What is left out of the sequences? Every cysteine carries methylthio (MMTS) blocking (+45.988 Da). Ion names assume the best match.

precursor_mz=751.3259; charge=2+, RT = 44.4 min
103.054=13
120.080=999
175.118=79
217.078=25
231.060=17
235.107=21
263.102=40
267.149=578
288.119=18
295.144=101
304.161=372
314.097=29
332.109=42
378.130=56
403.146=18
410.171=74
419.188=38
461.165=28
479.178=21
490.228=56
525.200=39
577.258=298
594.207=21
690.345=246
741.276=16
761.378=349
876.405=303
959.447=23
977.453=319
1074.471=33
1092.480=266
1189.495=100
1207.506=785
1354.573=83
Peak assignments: 175.118 y1; 304.161 y2; 419.188 y3; 490.228 y4; 577.258 y5; 690.345 y6; 761.378 y7; 876.405 y8; 977.453 y9; 1092.480 y10; 1207.506 y11; 1354.573 y12; 295.144 b2; 410.171 b3; 525.200 b4; 741.276 b6; 959.447 y9-18; 1074.471 y10-18; 1189.495 y11-18; 267.149 a2; 231.060 internal-DD; 235.107 internal-FD-28; 263.102 internal-FD; 288.119 internal-TDA; 314.097 internal-DDT-18; 332.109 internal-DDT; 378.130 internal-FDD; 403.146 internal-DTDA; 479.178 internal-FDDT; 120.080 immonium F
Possible peptides:
1. FFDDTDALSADER | 0.99
Mods: none
Formula: C64H92N16O26
Calculated monoisotopic mass: 1500.6369 Da
Error: +0.3 ppm
Bond coverage: 12 of 12
Measured neutral mass: 1500.637 Da
Order not shown by the fragments: none

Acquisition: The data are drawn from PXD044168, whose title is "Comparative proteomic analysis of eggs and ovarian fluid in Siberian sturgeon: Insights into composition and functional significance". Source organism: Acipenser baerii. Proteolysis: trypsin. Instrument = Orbitrap Exploris 480.